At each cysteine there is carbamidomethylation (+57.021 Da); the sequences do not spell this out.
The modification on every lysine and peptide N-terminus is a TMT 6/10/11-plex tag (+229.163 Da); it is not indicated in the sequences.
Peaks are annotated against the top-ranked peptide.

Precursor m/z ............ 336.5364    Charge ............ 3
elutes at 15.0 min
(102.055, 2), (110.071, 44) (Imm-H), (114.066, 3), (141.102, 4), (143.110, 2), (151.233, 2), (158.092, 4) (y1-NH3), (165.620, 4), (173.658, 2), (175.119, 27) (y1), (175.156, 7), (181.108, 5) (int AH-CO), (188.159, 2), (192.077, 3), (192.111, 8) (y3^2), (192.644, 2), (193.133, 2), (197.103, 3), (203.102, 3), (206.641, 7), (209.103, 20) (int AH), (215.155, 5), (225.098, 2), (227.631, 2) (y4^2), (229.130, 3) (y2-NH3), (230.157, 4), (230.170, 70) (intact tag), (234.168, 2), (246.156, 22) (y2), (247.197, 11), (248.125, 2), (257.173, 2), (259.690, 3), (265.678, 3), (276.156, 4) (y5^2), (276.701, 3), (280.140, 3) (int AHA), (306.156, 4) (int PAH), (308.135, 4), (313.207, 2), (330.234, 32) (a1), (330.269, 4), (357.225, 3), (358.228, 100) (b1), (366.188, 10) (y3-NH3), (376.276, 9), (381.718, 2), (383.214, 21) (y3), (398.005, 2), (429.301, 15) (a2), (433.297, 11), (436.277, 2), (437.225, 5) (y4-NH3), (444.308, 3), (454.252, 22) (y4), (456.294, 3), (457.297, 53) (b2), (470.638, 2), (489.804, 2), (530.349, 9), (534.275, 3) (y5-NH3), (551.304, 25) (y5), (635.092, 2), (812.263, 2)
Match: QVPAHAR, probability 99%
Molecular formula: C41[13C]4H75N14[15N]O11; Theoretical neutral mass: 1006.5875 Da; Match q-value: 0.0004; Protein's organism: Felis catus; Neutral mass: 1006.587 Da; Residues the ladder does not order: none

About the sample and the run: The sample material stems from Felis catus. The sample: material: kidney medulla. The digestion used trypsin. Note that the instrument was Orbitrap Fusion Lumos.